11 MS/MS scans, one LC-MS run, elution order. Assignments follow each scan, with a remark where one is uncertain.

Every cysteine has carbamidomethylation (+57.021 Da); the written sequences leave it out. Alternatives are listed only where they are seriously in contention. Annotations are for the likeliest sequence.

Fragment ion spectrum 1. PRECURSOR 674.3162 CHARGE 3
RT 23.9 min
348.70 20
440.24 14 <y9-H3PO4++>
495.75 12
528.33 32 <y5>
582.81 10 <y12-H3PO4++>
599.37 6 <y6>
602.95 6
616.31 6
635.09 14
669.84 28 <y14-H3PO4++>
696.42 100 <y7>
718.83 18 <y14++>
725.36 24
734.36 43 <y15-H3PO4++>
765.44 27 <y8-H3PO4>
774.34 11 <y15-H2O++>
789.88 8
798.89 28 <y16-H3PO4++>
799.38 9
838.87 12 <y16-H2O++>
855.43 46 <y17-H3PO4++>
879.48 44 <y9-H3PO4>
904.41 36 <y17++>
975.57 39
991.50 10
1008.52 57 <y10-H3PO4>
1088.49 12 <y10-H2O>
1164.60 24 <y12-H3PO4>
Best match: VNLEESSGVENS(+79.97)PAGARPK
Certainty: 0.99
Also possible: none found
Order taken from the database: V1-N2, L3-E5, S6-S12, G15-K19

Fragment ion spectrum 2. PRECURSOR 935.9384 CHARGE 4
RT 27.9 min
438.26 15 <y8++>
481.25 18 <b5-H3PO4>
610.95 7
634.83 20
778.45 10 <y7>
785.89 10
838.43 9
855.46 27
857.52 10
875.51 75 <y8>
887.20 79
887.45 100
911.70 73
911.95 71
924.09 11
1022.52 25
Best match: ARPSS(+79.97)PSTSWHRPAS(+79.97)PCPSPGPGHTLPPKPPSPR
Certainty: 0.15
Also possible: ARPSS(+79.97)PSTSWHRPASPCPS(+79.97)PGPGHTLPPKPPSPR - 0.15; none of these - 0.70

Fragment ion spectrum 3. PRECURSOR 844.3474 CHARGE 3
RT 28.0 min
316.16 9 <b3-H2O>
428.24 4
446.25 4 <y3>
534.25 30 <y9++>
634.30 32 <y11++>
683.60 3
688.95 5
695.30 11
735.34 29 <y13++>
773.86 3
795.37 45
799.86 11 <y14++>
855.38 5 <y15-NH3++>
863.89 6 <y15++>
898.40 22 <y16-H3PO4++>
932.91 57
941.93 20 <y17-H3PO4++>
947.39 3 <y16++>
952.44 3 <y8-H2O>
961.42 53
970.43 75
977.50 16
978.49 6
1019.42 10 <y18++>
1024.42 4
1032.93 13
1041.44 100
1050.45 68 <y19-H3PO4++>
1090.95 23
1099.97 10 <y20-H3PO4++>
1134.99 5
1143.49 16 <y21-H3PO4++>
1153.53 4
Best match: FSVCGSS(+79.97)QESDSLPNSAHDRDR
Certainty: 0.98
Also possible: none found
Order taken from the database: F1-C4, G5-S6, S10-D11, S12-L13, P14-D19, R20-R22

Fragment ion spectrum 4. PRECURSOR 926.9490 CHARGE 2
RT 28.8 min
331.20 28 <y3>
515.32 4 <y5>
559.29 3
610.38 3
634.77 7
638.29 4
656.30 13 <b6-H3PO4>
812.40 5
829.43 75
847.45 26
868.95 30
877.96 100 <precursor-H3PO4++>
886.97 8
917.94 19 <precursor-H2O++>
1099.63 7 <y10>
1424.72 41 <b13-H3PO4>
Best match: ETERAS(+79.97)PIKMDLAPSK
Certainty: 0.50
Also possible: ET(+79.97)ERASPIKMDLAPSK - 0.10; none of these - 0.40

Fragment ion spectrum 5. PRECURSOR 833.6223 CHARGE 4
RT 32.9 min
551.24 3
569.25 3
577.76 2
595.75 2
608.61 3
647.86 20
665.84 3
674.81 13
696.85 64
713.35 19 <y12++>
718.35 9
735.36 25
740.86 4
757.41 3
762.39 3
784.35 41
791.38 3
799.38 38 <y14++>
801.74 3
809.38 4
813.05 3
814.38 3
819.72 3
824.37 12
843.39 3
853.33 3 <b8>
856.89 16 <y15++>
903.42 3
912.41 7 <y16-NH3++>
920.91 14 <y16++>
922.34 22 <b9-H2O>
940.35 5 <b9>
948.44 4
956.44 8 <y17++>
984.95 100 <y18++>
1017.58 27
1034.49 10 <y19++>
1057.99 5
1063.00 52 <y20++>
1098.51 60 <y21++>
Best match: HS(+79.97)LSSGGFSPVAGVGAQDGDYQRPHSAQPADR
Certainty: 0.50
Also possible: HSLS(+79.97)SGGFSPVAGVGAQDGDYQRPHSAQPADR - 0.20; HSLSS(+79.97)GGFSPVAGVGAQDGDYQRPHSAQPADR - 0.15; none of these - 0.15

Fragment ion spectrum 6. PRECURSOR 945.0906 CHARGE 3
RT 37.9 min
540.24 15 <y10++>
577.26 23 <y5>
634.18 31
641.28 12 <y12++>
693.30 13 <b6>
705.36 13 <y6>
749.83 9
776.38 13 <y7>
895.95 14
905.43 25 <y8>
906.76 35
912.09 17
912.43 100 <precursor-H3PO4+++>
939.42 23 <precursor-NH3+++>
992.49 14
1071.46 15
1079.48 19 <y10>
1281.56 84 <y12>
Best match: RAS(+79.97)QGLLSSIENSESDSSEAKEEGSR
Certainty: 0.75
Also possible: RASQGLLS(+79.97)SIENSESDSSEAKEEGSR - 0.05; RASQGLLSS(+79.97)IENSESDSSEAKEEGSR - 0.05; none of these - 0.15

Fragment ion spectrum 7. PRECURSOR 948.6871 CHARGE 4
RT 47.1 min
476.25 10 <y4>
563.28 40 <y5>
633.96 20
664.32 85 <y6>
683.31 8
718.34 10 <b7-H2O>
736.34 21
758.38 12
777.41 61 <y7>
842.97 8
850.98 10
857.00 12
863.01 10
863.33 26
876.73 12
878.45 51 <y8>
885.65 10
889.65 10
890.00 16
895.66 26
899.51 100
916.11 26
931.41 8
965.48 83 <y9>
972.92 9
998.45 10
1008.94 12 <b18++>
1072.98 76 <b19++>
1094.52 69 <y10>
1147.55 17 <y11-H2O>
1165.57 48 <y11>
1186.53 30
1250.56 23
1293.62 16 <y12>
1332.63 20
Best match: LSFASETPLEKEPHS(+79.97)PADQPEQQAESTLTSAETR
Certainty: 0.35
Also possible: LSFASET(+79.97)PLEKEPHSPADQPEQQAESTLTSAETR - 0.25; LSFAS(+79.97)ETPLEKEPHSPADQPEQQAESTLTSAETR - 0.15; LS(+79.97)FASETPLEKEPHSPADQPEQQAESTLTSAETR - 0.10

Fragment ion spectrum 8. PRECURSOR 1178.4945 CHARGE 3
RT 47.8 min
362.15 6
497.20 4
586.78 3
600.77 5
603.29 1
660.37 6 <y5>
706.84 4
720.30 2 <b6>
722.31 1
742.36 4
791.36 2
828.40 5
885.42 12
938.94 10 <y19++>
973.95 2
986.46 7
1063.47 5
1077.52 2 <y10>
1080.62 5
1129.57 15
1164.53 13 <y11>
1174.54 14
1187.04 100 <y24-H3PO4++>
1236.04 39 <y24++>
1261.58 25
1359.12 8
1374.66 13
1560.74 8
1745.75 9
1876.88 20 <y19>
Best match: TEMMQVDEVPSQDS(+79.97)PGAAESSISGGMGDKVEER
Certainty: 0.50
Also possible: TEMMQVDEVPS(+79.97)QDSPGAAESSISGGMGDKVEER - 0.05; none of these - 0.45

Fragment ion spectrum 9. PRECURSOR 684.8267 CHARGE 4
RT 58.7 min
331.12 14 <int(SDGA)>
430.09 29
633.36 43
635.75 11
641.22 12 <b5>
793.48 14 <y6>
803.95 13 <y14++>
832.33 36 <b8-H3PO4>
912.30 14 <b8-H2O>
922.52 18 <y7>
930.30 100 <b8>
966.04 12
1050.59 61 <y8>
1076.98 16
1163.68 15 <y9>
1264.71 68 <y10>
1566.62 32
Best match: ARS(+79.97)MDSSDLSDGAVTLQEYLELKK
Certainty: 0.70
Also possible: ARSMDS(+79.97)SDLSDGAVTLQEYLELKK - 0.15; none of these - 0.15

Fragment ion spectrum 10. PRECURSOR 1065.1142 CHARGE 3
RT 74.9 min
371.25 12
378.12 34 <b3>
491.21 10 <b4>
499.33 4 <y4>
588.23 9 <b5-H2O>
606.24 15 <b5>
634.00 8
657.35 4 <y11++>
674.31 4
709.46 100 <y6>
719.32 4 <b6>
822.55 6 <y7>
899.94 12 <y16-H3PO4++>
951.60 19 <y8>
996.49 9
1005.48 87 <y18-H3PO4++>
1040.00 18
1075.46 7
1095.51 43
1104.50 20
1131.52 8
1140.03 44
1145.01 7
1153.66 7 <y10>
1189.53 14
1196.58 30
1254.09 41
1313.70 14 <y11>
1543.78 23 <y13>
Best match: DDFLDLAES(+79.97)PNAS(+79.97)DTECSDEIPLKVPR
Certainty: 0.90
Also possible: DDFLDLAES(+79.97)PNASDT(+79.97)ECSDEIPLKVPR - 0.05
Order taken from the database: D1-F3, A7-D14, T15-E16, S18-D19, P22-L23, K24-R27

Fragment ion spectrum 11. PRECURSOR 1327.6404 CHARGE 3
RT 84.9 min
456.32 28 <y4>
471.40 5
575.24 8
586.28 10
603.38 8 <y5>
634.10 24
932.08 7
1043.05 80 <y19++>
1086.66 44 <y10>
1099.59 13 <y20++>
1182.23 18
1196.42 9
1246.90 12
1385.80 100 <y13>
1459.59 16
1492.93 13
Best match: ILLPS(+79.97)FQDSEDDDDILPNMDKNPTTPSSVIFPLVK
Certainty: 0.30
Also possible: ILLPSFQDS(+79.97)EDDDDILPNMDKNPTTPSSVIFPLVK - 0.30; none of these - 0.40

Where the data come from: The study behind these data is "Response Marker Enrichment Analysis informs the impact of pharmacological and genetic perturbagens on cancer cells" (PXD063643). Organism of origin: Homo sapiens. This study builds and validates an enrichment method, Response Marker Enrichment Analysis, for inferring the effects of drugs on cancer cells from proteomics data. In this phosphoproteomics set, three acute myeloid leukaemia cell lines (P31/FUJ, MV4-11, HL-60) were treated with cytarabine for 2, 6 or 24 hours or left as controls, in triplicate, to build compound activity marker signatures. Cells lysed in urea buffer, digested with trypsin beads, desalted on C18 plus carbon tips, phosphopeptides enriched with TiO2; label-free LC-MS/MS on a Q Exactive. The sample: strain: HL-60; material: acute myeloid leukaemia cell line cells; health: acute myeloid leukaemia; treatment: cytarabine; dose: 2 µM; time: 2 h; extract: phosphopeptide enrichment (TiO2). The digesting enzyme was trypsin. Measurements were performed with Q Exactive as the instrument.